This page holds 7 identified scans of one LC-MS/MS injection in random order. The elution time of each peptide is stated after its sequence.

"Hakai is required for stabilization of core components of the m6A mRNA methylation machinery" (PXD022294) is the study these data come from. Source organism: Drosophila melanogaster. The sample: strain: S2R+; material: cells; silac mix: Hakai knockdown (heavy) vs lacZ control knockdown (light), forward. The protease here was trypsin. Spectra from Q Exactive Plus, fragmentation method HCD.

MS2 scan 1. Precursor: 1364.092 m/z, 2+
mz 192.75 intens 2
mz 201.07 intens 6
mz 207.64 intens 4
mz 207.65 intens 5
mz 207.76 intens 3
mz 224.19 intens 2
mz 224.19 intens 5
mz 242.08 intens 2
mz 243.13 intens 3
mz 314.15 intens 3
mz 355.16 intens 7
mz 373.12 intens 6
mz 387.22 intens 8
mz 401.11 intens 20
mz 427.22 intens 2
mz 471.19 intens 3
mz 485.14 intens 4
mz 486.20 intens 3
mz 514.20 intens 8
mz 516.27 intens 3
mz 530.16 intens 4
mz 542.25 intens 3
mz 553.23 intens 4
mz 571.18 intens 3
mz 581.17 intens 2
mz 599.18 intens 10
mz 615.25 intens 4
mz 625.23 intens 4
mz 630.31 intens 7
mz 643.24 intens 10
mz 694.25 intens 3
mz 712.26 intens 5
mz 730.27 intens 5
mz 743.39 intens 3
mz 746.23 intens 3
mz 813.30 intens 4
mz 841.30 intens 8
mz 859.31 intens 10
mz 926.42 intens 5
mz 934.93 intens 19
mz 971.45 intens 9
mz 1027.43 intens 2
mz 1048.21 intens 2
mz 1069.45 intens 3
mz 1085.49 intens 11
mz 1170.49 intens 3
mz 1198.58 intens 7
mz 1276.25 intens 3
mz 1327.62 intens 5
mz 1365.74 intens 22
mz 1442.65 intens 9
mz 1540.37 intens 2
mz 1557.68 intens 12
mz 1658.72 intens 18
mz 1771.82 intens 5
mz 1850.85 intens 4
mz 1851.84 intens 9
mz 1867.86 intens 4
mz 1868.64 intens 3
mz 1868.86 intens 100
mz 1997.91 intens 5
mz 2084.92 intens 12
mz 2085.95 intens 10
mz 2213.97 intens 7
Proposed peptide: DGC[Nethylmaleimide]IESEPLTDDELNC[Nethylmaleimide]LNETTR[Label:13C(6)15N(4)]
Confidence in the match: very high, 99%
Alternative assignments: n/a
Labelled peaks:
y15	1868.86
b3	401.11
y15^2	934.93
y13	1658.72
y17	2084.92
y12	1557.68
y8	1085.49
b7	859.31
b5	643.24
y7	971.45
y11	1442.65
y15-NH3	1851.84
y3	387.22
b4	514.20
b7-H2O	841.30
y9	1198.58
y5	630.31
y18	2213.97
a3	373.12
b6-H2O	712.26
y14	1771.82
b6	730.27
y16	1997.91
y15-NH3^2	926.42
y10	1327.62
b5-H2O	625.23
y15-H2O	1850.85
a5	615.25
y4	516.27
b9	1069.45
internal PLTDD	542.25
y6	743.39
internal C[Nethylmaleimide]IE	471.19
internal IE	243.13
a4	486.20
b10	1170.49
internal SEPL	427.22
tR = 142.0 min

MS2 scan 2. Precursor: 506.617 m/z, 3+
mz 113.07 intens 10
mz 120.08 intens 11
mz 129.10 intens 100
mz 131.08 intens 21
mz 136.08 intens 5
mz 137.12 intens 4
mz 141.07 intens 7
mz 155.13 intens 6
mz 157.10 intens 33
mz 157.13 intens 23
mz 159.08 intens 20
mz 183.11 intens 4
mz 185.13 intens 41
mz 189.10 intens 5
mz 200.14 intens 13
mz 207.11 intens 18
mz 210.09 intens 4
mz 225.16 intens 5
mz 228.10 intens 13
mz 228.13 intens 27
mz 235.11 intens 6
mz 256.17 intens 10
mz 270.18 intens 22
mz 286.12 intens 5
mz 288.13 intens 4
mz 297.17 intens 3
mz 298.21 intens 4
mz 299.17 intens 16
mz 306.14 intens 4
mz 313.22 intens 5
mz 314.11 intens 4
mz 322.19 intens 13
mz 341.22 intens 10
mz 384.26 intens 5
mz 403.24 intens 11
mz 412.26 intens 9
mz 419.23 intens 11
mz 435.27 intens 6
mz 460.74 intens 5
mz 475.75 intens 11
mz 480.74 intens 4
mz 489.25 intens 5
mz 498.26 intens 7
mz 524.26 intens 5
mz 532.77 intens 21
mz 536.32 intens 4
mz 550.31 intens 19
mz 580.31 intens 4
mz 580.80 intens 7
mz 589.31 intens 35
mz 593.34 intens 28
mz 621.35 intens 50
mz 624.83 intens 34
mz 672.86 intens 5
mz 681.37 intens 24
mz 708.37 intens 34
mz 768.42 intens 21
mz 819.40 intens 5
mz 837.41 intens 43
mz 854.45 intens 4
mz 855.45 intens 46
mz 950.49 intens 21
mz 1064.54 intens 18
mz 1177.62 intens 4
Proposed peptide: GVLALNLEDGTLHR[Label:13C(6)15N(4)]
Confidence in the match: very high, 99%
Alternative assignments: n/a
Labelled peaks:
a2	129.10
y7	837.41
y1	185.13
y10^2	589.31
y6	708.37
y11^2	624.83
b2	157.10
y5	593.34
internal LN	228.13
y12^2	681.37
b3	270.18
y8	950.49
internal GT-CO	131.08
y9^2	532.77
internal GT	159.08
y9	1064.54
internal ALN	299.17
internal LN-CO	200.14
y2	322.19
y8^2	475.75
b4	341.22
internal LALN	412.26
internal GT-H2O	141.07
y10-NH3^2	580.80
y3	435.27
y12-NH3^2	672.86
y7-H2O	819.40
a4	313.22
y9-NH3^2	524.26
y10	1177.62
y10-H2O^2	580.31
internal LAL	298.21
y4	536.32
y5^2	297.17
tR = 95.3 min

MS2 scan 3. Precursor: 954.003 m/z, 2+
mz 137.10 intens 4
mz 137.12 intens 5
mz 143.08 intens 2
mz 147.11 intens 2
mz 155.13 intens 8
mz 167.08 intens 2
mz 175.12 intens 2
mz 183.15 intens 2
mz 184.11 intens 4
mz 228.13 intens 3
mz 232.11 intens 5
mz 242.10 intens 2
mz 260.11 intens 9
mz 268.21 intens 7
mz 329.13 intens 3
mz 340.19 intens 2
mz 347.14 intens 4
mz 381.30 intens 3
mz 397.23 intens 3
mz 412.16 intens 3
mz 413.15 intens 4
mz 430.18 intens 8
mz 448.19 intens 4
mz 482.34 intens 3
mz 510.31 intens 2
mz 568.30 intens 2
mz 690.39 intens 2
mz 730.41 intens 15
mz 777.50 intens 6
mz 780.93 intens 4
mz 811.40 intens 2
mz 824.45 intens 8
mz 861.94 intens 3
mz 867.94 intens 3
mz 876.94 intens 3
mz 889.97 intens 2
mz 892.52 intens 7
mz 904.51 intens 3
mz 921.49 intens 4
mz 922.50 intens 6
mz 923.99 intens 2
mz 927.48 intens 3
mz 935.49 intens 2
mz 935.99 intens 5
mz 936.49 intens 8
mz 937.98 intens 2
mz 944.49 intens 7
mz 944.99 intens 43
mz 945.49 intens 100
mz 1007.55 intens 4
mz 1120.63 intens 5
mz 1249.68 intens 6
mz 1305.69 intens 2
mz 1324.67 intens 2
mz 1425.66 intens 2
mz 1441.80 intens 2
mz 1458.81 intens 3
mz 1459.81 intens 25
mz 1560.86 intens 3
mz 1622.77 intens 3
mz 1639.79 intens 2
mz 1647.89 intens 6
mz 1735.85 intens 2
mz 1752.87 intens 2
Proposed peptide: QMSTPIELDDR[Label:13C(6)15N(4)]ETLIK[Label:13C(6)15N(2)]
Confidence in the match: very high, 99%
Alternative assignments: n/a
Labelled peaks:
p-NH3^2	945.49
p-H2O^2	944.99
y12	1459.81
y12^2	730.41
b2	260.11
b4-H2O	430.18
y1	155.13
y14^2	824.45
y2	268.21
y7	892.52
y6	777.50
y14	1647.89
y10	1249.68
y1-H2O	137.12
a2	232.11
y9	1120.63
y8	1007.55
y13^2	780.93
b4	448.19
b3	347.14
y4	482.34
b14-NH3	1622.77
y3	381.30
b15-H2O^2	867.94
y13	1560.86
b15^2	876.94
b3-H2O	329.13
y12-H2O	1441.80
b14	1639.79
internal PIE	340.19
b14-H2O^2	811.40
b15-NH3	1735.85
y15^2	889.97
b2-H2O	242.10
b15	1752.87
internal PIELD	568.30
b12	1425.66
tR = 95.6 min

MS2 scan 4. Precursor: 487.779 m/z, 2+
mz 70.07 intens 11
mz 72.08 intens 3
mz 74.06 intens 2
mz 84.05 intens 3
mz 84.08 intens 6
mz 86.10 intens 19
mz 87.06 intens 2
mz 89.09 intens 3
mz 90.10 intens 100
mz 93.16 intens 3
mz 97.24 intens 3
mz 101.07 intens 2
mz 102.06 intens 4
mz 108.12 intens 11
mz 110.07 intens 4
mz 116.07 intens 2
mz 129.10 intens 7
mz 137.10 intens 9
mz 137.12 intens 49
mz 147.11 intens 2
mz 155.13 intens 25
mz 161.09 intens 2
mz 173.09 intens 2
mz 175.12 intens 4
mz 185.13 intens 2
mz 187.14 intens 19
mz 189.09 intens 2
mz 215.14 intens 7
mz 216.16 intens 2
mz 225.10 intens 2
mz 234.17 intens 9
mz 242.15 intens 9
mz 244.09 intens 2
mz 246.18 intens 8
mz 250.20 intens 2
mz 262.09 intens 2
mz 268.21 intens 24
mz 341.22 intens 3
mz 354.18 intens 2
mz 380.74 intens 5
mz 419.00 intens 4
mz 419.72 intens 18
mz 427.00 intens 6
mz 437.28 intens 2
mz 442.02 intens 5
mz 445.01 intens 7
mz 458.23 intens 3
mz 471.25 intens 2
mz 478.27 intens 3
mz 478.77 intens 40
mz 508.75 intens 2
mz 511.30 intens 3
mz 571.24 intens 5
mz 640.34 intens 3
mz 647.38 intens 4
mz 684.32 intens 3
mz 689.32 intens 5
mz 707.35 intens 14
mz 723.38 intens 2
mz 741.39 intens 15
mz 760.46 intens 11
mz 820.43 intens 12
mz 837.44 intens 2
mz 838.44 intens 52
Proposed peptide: K[Label:13C(6)15N(2)]PTENELK[Label:13C(6)15N(2)]
Confidence in the match: very high, 99%
Alternative assignments: n/a
Labelled peaks:
y7	838.44
y1-H2O	137.12
p-H2O^2	478.77
y1	155.13
y2	268.21
Imm-L/I	86.10
y7^2	419.72
y6	741.39
b6	707.35
b7	820.43
Imm-P	70.07
b2	234.17
internal PTENE	571.24
Imm-E	102.06
y4	511.30
y5	640.34
Imm-E-H2O	84.05
internal PTENEL	684.32
b6^2	354.18
y2-H2O	250.20
y6-H2O	723.38
Imm-T	74.06
b2-H2O	216.16
Imm-N	87.06
internal EN	244.09
tR = 11.0 min

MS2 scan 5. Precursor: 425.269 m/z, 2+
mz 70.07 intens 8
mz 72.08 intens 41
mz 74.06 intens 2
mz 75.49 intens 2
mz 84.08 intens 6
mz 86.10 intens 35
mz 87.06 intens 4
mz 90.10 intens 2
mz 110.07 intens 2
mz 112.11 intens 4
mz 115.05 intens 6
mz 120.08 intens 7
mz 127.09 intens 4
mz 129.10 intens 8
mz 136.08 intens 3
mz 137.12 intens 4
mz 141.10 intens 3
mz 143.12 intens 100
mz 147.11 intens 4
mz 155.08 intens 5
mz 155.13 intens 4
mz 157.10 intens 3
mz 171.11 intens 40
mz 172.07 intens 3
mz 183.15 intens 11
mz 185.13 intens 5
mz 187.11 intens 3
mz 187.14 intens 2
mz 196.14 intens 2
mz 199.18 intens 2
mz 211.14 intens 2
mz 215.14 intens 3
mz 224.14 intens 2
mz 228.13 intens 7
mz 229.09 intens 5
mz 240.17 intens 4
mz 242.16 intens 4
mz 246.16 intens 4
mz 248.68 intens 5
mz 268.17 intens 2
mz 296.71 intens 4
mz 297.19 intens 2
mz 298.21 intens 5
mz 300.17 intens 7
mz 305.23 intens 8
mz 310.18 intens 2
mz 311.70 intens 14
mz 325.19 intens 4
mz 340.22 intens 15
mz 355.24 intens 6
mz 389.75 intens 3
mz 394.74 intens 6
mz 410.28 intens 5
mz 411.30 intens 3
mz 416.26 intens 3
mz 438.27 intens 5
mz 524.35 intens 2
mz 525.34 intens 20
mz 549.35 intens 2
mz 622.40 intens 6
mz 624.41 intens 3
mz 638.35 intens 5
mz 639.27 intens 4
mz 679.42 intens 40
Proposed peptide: AVGPGLISK[Label:13C(6)15N(2)]
Confidence in the match: very high, 99%
Alternative assignments: n/a
Labelled peaks:
a2	143.12
Imm-V	72.08
y7	679.42
b2	171.11
Imm-L/I	86.10
y7^2	340.22
y6^2	311.70
internal VG-CO	129.10
Imm-P	70.07
b3	228.13
y6	622.40
y3	355.24
internal GP	155.08
internal GP-CO	127.09
b4	325.19
y2	242.16
y1-H2O	137.12
y1	155.13
internal VG	157.10
p-H2O^2	416.26
y8^2	389.75
a4	297.19
internal PGL	268.17
tR = 48.0 min

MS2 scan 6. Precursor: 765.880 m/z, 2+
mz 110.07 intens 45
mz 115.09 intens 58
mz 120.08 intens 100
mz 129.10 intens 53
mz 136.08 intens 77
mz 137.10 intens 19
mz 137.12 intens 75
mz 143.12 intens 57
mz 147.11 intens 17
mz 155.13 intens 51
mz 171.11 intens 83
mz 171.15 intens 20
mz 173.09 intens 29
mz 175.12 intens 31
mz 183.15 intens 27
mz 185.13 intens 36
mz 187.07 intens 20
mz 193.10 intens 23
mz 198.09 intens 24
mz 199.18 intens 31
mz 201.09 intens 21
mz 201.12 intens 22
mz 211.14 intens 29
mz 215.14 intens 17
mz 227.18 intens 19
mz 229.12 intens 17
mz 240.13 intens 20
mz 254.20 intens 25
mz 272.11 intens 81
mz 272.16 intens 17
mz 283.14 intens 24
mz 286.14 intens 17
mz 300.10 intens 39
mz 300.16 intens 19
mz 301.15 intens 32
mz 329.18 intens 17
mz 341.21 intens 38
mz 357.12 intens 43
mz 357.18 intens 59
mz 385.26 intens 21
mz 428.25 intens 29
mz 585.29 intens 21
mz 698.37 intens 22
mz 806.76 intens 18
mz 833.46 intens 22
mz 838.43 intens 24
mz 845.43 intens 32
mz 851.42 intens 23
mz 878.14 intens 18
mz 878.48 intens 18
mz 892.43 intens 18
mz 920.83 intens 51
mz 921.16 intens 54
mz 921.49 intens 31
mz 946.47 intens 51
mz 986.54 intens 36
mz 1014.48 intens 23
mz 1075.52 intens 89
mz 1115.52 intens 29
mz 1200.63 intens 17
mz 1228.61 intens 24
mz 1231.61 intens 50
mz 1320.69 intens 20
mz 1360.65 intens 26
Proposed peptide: VAEGVETFEDIWK[Label:13C(6)15N(2)]
Confidence in the match: high, 90%
Alternative assignments: n/a
Labelled peaks:
Imm-F	120.08
y8	1075.52
b2	171.11
y1-H2O	137.12
b4	357.18
a2	143.12
y1	155.13
y7	946.47
y10	1231.61
y2	341.21
y6	845.43
y11	1360.65
b6	585.29
b3	300.16
a4	329.18
a3	272.16
internal EGV	286.14
tR = 128.1 min

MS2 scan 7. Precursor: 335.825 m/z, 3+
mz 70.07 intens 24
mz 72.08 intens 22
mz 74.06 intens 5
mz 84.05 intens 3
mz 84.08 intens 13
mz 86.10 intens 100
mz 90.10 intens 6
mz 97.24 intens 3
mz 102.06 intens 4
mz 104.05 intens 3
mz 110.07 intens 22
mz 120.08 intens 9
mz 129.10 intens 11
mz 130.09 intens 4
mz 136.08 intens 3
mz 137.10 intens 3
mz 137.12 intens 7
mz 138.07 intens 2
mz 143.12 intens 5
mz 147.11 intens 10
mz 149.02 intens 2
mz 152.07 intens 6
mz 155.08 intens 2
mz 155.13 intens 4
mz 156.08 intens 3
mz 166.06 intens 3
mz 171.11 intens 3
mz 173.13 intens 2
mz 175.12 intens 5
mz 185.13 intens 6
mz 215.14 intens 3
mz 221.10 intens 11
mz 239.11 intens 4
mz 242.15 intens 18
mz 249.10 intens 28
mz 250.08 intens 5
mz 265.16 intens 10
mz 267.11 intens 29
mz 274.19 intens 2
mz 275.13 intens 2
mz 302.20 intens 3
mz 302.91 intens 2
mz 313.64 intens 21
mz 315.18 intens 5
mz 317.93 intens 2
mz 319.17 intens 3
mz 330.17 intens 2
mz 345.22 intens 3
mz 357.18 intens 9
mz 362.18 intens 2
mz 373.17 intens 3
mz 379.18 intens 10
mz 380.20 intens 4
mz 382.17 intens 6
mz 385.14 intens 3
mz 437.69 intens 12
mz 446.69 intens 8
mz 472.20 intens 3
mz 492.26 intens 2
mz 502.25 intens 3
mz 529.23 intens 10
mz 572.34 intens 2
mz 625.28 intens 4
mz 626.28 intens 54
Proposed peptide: LEHPGDDGR[Label:13C(6)15N(4)]
Confidence in the match: very high, 99%
Alternative assignments: n/a
Labelled peaks:
Imm-L/I	86.10
y6	626.28
internal EH	267.11
internal EH-H2O	249.10
Imm-P	70.07
Imm-H	110.07
y6^2	313.64
y2	242.15
y8-H2O^2	437.69
y5	529.23
y3	357.18
y8^2	446.69
y1	185.13
y7^2	382.17
b3	380.20
internal EH-CO	239.11
Imm-E	102.06
Imm-E-H2O	84.05
internal PGDD	385.14
a2	215.14
y4	472.20
y7-H2O^2	373.17
b3-H2O	362.18
internal PG	155.08
tR = 12.7 min